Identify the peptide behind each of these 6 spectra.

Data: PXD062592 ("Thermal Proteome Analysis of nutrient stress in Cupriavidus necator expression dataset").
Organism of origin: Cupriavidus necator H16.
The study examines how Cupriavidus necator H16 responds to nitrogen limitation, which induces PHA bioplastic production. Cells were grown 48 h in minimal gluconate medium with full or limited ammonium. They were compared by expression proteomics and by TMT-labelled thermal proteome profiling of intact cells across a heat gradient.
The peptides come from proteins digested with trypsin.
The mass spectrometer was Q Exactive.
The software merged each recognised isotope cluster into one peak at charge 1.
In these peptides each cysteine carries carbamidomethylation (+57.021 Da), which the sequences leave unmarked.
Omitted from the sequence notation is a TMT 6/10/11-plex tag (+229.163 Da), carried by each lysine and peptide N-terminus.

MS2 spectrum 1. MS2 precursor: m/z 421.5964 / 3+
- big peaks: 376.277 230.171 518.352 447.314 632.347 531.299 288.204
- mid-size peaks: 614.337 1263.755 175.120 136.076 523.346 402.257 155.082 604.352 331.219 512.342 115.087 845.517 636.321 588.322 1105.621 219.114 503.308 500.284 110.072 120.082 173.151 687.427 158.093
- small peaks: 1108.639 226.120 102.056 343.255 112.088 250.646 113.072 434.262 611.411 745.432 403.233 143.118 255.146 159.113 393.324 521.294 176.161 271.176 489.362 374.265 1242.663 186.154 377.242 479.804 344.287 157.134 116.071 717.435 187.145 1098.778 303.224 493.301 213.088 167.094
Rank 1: TAETIAAK (0.99)
Matched intensity: 53%
Bonds covered: 7 of 7
Identified fragments:
mz,ion
376.277,y(1)
447.314,y(2)
518.352,y(3)
331.219,b(1)
402.257,b(2)
531.299,b(3)
632.347,b(4)
745.432,b(5)
614.337,b(4)-18
303.224,a(1)
374.265,a(2)
503.308,a(3)
604.352,a(4)
717.435,a(5)
102.056,immonium E
230.171,whole tag

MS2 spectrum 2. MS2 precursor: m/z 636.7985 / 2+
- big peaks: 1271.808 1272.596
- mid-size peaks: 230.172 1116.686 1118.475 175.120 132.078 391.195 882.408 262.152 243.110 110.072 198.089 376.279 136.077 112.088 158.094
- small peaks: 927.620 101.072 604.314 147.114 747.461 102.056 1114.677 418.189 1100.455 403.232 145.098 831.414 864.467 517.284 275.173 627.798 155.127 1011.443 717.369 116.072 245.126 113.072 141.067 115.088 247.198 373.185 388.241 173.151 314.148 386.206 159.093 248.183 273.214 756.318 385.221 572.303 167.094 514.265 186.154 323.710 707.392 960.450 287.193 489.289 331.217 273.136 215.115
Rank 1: GTESYDESR (0.99)
Matched intensity: 41%
Bonds covered: 7 of 8
Identified fragments:
mz,ion
175.120,y(1)
262.152,y(2)
391.195,y(3)
756.318,y(6)
287.193,b(1)
388.241,b(2)
517.284,b(3)
604.314,b(4)
882.408,b(6)
1011.443,b(7)
158.094,y(1)-17
245.126,y(2)-17
373.185,y(3)-18
489.289,a(3)
627.798,precursor-18^2
1272.596,precursor
102.056,immonium E
112.088,immonium R-17
136.077,immonium Y
230.172,whole tag

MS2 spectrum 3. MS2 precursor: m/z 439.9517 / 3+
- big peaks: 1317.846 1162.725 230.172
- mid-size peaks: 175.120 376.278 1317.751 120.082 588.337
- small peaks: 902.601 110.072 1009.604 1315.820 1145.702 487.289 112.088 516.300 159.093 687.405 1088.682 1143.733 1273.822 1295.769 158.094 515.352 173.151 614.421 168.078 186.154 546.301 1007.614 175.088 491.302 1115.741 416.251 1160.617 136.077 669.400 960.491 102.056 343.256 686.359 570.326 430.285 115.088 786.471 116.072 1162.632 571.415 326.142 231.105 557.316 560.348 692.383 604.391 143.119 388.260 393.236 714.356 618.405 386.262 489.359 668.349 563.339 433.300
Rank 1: WATVVKR (0.99)
Matched intensity: 50%
Bonds covered: 6 of 6
Identified fragments:
mz,ion
175.120,y(1)
902.601,y(6)
416.251,b(1)
487.289,b(2)
588.337,b(3)
687.405,b(4)
786.471,b(5)
1143.733,b(6)
158.094,y(1)-17
515.352,y(2)-17
614.421,y(3)-17
570.326,b(3)-18
669.400,b(4)-18
388.260,a(1)
1115.741,a(6)
1317.846,precursor
112.088,immonium R-17
159.093,immonium W
230.172,whole tag

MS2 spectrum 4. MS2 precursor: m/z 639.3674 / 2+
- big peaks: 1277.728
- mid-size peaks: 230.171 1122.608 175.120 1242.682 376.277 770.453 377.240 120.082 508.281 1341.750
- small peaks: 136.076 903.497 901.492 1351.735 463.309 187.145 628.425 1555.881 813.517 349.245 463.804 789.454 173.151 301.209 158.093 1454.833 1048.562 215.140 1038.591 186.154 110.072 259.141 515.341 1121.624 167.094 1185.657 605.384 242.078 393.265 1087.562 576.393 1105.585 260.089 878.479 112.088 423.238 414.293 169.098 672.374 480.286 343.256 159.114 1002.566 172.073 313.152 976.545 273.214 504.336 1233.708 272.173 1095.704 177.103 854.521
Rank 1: FMPALNVTR (0.99)
Matched intensity: 50%
Bonds covered: 6 of 8
Identified fragments:
mz,ion
175.120,y(1)
770.453,y(7)
901.492,y(8)
377.240,b(1)
508.281,b(2)
789.454,b(5)
903.497,b(6)
1002.566,b(7)
158.093,y(1)-17
259.141,y(2)-17
349.245,a(1)
480.286,a(2)
1277.728,precursor
112.088,immonium R-17
120.082,immonium F
230.171,whole tag

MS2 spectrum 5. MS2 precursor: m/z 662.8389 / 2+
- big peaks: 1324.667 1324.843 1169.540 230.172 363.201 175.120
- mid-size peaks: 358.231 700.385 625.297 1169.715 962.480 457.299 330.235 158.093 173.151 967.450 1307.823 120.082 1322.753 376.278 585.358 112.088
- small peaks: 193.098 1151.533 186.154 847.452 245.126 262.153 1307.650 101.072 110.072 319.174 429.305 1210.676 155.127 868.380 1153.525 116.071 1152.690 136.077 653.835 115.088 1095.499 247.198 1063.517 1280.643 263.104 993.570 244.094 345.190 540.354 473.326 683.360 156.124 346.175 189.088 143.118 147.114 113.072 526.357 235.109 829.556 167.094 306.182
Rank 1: QVQDFDTSR (0.99)
Matched intensity: 62%
Bonds covered: 8 of 8
Identified fragments:
mz,ion
175.120,y(1)
262.153,y(2)
363.201,y(3)
625.297,y(5)
868.380,y(7)
967.450,y(8)
358.231,b(1)
457.299,b(2)
585.358,b(3)
700.385,b(4)
847.452,b(5)
962.480,b(6)
158.093,y(1)-17
245.126,y(2)-17
345.190,y(3)-18
346.175,y(3)-17
683.360,b(4)-17
330.235,a(1)
429.305,a(2)
653.835,precursor-18^2
1324.667,precursor
189.088,int. TS
235.109,int. DF-28
244.094,int. QD
263.104,int. DF
101.072,immonium Q
112.088,immonium R-17
120.082,immonium F
230.172,whole tag

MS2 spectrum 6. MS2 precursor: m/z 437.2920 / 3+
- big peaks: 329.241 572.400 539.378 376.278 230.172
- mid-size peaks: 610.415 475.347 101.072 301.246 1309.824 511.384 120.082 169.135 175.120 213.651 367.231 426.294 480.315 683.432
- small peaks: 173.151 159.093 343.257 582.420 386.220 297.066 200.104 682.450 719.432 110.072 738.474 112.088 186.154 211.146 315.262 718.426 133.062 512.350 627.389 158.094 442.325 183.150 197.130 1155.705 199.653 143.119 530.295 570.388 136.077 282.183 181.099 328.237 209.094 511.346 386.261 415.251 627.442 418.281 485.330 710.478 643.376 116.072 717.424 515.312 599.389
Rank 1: VPLAQPVK (0.99)
Matched intensity: 74%
Bonds covered: 7 of 7
Identified fragments:
mz,ion
376.278,y(1)
475.347,y(2)
572.400,y(3)
329.241,b(1)
426.294,b(2)
539.378,b(3)
610.415,b(4)
738.474,b(5)
682.450,y(4)-18
683.432,y(4)-17
301.246,a(1)
511.384,a(3)
582.420,a(4)
710.478,a(5)
169.135,int. PV-28
183.150,int. PL-28
197.130,int. PV
200.104,int. AQ
211.146,int. PL
282.183,int. PLA
101.072,immonium Q
230.172,whole tag